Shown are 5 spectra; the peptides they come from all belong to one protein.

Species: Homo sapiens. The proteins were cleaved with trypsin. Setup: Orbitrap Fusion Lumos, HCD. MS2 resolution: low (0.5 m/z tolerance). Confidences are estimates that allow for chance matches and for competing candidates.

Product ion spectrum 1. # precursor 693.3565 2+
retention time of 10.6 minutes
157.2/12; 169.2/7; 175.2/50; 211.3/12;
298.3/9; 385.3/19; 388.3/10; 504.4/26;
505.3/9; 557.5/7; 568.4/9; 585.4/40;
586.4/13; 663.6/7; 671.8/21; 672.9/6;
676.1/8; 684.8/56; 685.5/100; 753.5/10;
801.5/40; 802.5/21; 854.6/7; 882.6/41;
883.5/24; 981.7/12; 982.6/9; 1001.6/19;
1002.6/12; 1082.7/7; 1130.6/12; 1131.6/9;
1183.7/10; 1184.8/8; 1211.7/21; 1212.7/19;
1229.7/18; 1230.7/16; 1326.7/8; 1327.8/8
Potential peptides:
  RVEAEPAEVTER [99%]
Fragment ions: 157.2 [y1-H2O]; 175.2 [y1]; 385.3 [b3]; 388.3 [y3-NH3]; 504.4 [y4]; 505.3 [y4 13C]; 557.5 [a5]; 568.4 [b5-NH3]; 585.4 [b5]; 586.4 [b5 13C]; 684.8 [precursor-H2O++]; 753.5 [b7]; 801.5 [y7]; 802.5 [y7 13C]; 854.6 [a8]; 882.6 [b8]; 883.5 [b8 13C]; 981.7 [b9]; 982.6 [b9 13C]; 1001.6 [y9]; 1002.6 [y9 13C]; 1082.7 [b10]; 1130.6 [y10]; 1131.6 [y10 13C]; 1183.7 [a11]; 1211.7 [b11]; 1229.7 [y11]; 1230.7 [y11 13C]

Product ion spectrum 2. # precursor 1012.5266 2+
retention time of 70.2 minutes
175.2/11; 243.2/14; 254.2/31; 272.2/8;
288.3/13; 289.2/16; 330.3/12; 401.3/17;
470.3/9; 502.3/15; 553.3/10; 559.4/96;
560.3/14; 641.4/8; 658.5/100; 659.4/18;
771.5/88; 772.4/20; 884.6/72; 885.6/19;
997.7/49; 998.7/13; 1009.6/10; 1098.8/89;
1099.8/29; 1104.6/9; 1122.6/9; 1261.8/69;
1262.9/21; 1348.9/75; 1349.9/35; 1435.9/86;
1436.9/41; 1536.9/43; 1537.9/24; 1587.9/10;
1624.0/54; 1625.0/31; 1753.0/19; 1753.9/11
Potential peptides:
  ASIESTSSYTLLIVGNVNR [90%]
Fragment ions: 175.2 [y1]; 254.2 [b3-H2O]; 272.2 [b3 or y2-NH3]; 289.2 [y2]; 401.3 [b4]; 470.3 [b5-H2O]; 502.3 [y4]; 559.4 [y5]; 560.3 [y5 13C]; 641.4 [y6-NH3]; 658.5 [y6]; 659.4 [y6 13C]; 771.5 [y7]; 772.4 [y7 13C]; 884.6 [y8]; 885.6 [y8 13C]; 997.7 [y9]; 998.7 [y9 13C]; 1009.6 [b10-H2O]; 1098.8 [y10]; 1099.8 [y10 13C]; 1122.6 [b11-H2O]; 1261.8 [y11]; 1262.9 [y11 13C]; 1348.9 [y12]; 1349.9 [y12 13C]; 1435.9 [y13]; 1436.9 [y13 13C]; 1536.9 [y14]; 1537.9 [y14 13C]; 1624.0 [y15]; 1625.0 [y15 13C]; 1753.0 [y16]; 1753.9 [y16 13C]

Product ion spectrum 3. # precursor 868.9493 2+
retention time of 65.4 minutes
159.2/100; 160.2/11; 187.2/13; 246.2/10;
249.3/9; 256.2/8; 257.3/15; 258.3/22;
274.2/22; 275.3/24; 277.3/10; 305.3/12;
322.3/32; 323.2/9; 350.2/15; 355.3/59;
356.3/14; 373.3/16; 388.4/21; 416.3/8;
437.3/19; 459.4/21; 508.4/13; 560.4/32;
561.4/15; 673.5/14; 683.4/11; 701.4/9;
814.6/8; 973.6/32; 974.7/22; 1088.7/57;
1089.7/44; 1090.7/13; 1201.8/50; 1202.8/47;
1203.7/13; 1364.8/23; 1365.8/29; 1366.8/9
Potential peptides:
  VSWYLDGNEITAIQK [99%]
Fragment ions: 187.2 [b2]; 257.3 [y2-H2O]; 258.3 [y2-NH3]; 275.3 [y2]; 355.3 [b3-H2O]; 356.3 [b3-H2O 13C]; 373.3 [b3]; 388.4 [y3]; 459.4 [y4]; 508.4 [a4]; 560.4 [y5]; 561.4 [y5 13C]; 673.5 [y6]; 973.6 [y9]; 974.7 [y9 13C]; 1088.7 [y10]; 1089.7 [y10 13C]; 1201.8 [y11]; 1202.8 [y11 13C]; 1364.8 [y12]

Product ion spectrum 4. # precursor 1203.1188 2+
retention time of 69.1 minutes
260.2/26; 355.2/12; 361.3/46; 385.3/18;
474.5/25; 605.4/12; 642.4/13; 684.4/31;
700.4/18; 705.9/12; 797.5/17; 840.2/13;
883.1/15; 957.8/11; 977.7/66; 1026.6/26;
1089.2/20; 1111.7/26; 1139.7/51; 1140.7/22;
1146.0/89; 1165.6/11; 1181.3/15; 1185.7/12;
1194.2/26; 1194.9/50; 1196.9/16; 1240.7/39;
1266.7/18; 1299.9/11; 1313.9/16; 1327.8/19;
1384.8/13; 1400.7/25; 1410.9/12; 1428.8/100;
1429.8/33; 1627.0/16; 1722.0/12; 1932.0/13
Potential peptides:
  DIRPSDITQITSTPTSSMLTIK [90%]
Fragment ions: 260.2 [y2]; 361.3 [y3]; 385.3 [b3]; 474.5 [y4]; 605.4 [y5]; 684.4 [b6]; 797.5 [b7]; 977.7 [y9]; 1026.6 [b9]; 1089.2 [y20++]; 1111.7 [a10]; 1139.7 [b10]; 1140.7 [b10 13C]; 1146.0 [y21++]; 1165.6 [y11]; 1194.2 [precursor-H2O++]; 1240.7 [b11]; 1266.7 [y12]; 1327.8 [b12]; 1410.9 [b13-H2O]; 1428.8 [b13]; 1429.8 [b13 13C]; 1627.0 [b15]; 1722.0 [y16]; 1932.0 [b18]

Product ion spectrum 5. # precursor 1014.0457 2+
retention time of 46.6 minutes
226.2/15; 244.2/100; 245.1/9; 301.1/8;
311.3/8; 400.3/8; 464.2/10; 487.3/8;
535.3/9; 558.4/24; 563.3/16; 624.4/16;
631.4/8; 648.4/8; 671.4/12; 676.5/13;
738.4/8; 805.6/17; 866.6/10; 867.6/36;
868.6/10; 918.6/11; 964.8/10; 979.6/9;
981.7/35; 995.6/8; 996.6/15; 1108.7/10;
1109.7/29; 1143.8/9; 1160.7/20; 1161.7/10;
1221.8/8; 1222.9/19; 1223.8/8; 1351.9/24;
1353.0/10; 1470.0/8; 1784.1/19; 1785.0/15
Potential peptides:
  VGGGEYIELKNPVIAQDPK [99%]
Fragment ions: 226.2 [y2-H2O]; 244.2 [y2]; 400.3 [b5]; 487.3 [y4]; 535.3 [a6]; 558.4 [y5]; 563.3 [b6]; 648.4 [a7]; 671.4 [y6]; 676.5 [b7]; 805.6 [b8]; 867.6 [y8]; 868.6 [y8 13C]; 918.6 [b9]; 964.8 [y18++]; 981.7 [y9]; 1109.7 [y10]; 1143.8 [b11-NH3]; 1160.7 [b11]; 1161.7 [b11 13C]; 1222.9 [y11]; 1223.8 [y11 13C]; 1351.9 [y12]; 1353.0 [y12 13C]; 1470.0 [b14]; 1784.1 [b17]; 1785.0 [b17 13C]

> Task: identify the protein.
Titin (TTN, Q8WZ42).